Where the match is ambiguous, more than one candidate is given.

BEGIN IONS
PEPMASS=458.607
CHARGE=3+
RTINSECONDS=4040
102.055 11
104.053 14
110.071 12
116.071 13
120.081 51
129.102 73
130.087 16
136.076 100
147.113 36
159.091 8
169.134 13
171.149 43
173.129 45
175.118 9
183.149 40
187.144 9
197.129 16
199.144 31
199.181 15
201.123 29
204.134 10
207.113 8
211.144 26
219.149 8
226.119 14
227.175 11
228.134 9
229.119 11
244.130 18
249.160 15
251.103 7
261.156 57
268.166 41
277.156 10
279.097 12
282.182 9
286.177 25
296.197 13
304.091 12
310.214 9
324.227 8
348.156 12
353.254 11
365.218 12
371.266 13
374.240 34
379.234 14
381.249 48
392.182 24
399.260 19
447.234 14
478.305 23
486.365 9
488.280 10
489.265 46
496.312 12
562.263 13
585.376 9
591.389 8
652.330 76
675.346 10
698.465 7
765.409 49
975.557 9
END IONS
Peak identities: 147.113 y1, 261.156 y2, 374.240 y3, 489.265 y4, 652.330 y5, 765.409 y6, 975.557 y8, 488.280 y8(2+), 199.144 b2, 286.177 b3, 399.260 b4, 496.312 b5, 129.102 y1-H2O, 130.087 y1-NH3, 244.130 y2-NH3, 268.166 b3-H2O, 381.249 b4-H2O, 478.305 b5-H2O, 591.389 b6-H2O, 171.149 a2, 371.266 a4, 173.129 int SI-CO, 183.149 int IP-CO, 199.181 int IL-CO, 201.123 int SI, 211.144 int IP, 227.175 int IL, 228.134 int IN, 229.119 int DI, 249.160 int LY-CO, 251.103 int YD-CO, 277.156 int LY, 279.097 int YD, 324.227 int IPI, 392.182 int LYD, 136.076 Y immonium
Likeliest peptide: VVSIPILYDINK
Confidence: near certain
Formula: C65H108N14O18; Backbone bonds with an ion: 10 of 11; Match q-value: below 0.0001; Order not shown by the fragments: none

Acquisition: Origin (species): Maribacter sp. MAR_2009_72. Conditions of this sample: strain: MAR_2009_72 (DSM 29384); material: cells; medium: HaHa_100V with 0.3 g/L casamino acids; treatment: galactose; dose: 2 g/L; time: harvest at OD600 0.25. The digestion used trypsin. Mass spectrometer Q Exactive HF, fragmentation HCD.